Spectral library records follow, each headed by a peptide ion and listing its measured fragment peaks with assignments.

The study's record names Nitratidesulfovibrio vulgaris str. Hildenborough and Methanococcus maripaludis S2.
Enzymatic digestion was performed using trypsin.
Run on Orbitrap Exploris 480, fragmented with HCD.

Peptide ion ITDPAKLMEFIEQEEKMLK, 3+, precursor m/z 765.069
102.055 11 imm E
104.053 12 imm M
110.072 11
120.081 67 imm F
129.103 66 y1-H2O
130.087 20 y1-NH3
136.076 12
142.123 16
147.113 37 y1
187.145 62 a2
197.129 14 b2-H2O
215.140 45 b2
260.197 15 y2
297.193 22 int(PAK)
312.157 26 b3-H2O
330.167 18 b3
391.240 19 y3
410.278 13 int(PAKL)
444.733 13 y7-NH3++
500.261 12 b9++
508.760 20 y8-H2O++
517.766 17 y8++
519.336 17 y4
573.800 11 b10++
574.306 17 y9++
626.358 12 b6
647.848 11 y10++
648.377 28 y5
649.353 13
655.349 54 y16+++
670.363 19 int(PAKLME)
693.694 15 y17+++
727.377 17 y18+++
759.396 19 precursor-NH3+++
777.422 38 y6
778.416 18
785.394 11
817.432 29
834.427 14 y13++
870.469 12 b8
887.458 14
888.444 36 y7-NH3
898.475 21 y14++
905.481 46 y7
909.468 14
930.511 15
932.466 15
933.993 15 y15++
974.012 13 y16-NH3++
982.520 100 y16++
999.518 50 b9
1016.518 20 y8-H2O
1017.510 29 b17++
1031.526 15 y17-NH3++
1033.510 10
1034.522 93 y8
1040.037 54 y17++
1045.541 10
1090.565 44 y18++
1146.591 59 b10
1259.670 11 b11
1294.677 19 y10
1423.730 11 y11
1554.757 14 y12
Estimated confidence: 99%

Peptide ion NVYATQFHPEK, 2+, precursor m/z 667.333
110.072 5 imm H
127.087 5
129.103 10 y1-H2O
130.087 3 y1-NH3
136.076 20 imm Y
141.103 9
147.113 12 y1
157.134 4
159.092 8
169.098 9
175.120 4
185.129 5
186.124 100 a2
199.182 4
207.114 3 int(YA-CO)
214.119 40 b2
227.103 4 int(PE)
227.176 3
235.110 4 int(YA)
235.147 3
294.183 10
295.186 15
310.177 8
359.134 9
371.195 3
372.199 6
373.209 36 y3
377.184 17 b3
407.186 4
410.213 5
411.216 7
443.726 3 y7++
448.220 4 b4
481.251 5
482.253 9
483.255 11
492.263 8 y4-H2O
493.275 6
496.258 7
510.270 9 y4
514.242 5 int(TQFH)
520.271 4
521.272 5
551.769 4 y9-H2O++
552.271 4 y9-H2O++ isotope
557.282 4
560.777 9 y9++
585.282 7
611.287 3
615.308 4
649.365 6
650.337 3
657.338 8 y5
720.347 7
748.345 17
768.373 3 y6-NH3
785.399 6 y6
886.446 26 y7
939.472 4 y8-H2O
957.484 33 y8
1102.540 5 y9-H2O
1106.537 4
1107.537 9
1120.547 60 y9
Estimated confidence: 99%

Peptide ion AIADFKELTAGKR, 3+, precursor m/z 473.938
120.081 12 imm F
129.090 1
129.103 27
157.134 88 a2
173.129 3
175.120 10 y1
185.129 24 b2
187.072 3 int(AD)
201.124 2
216.141 1 y4++
231.150 1
235.109 2
240.134 2
256.167 2 b3
266.664 2 y5++
276.172 8 int(FK)
303.215 1 y2
323.206 1 y6++
334.141 2 int(ADF)
350.544 2
360.237 9 y3
405.212 2 int(FKE)
412.566 5 y11+++
431.274 15 y4
442.768 1 y8-H2O++
443.263 2 y8-NH3++
444.226 2
450.257 2 y12+++
451.777 15 y8++
462.238 2 int(ADFK)
503.298 1
516.306 3 y9-H2O++
520.242 2 int(DFKE)
525.310 37 y9++
532.322 24 y5
573.266 3
573.822 2 y10-H2O++
574.310 2 y10-NH3++
582.824 18 y10++
591.279 7
609.340 9 y11-H2O++
610.330 1
618.343 100 y11++
627.388 1
628.377 1 y6-NH3
645.407 25 y6
674.885 7 y12++
676.366 1
689.361 1
704.364 4
746.381 8
756.440 3 y7-H2O
757.427 2 y7-NH3
774.450 50 y7
776.434 2
805.414 1
815.407 1
833.416 12
902.545 10 y8
1049.624 2
1061.577 1
Estimated confidence: 99%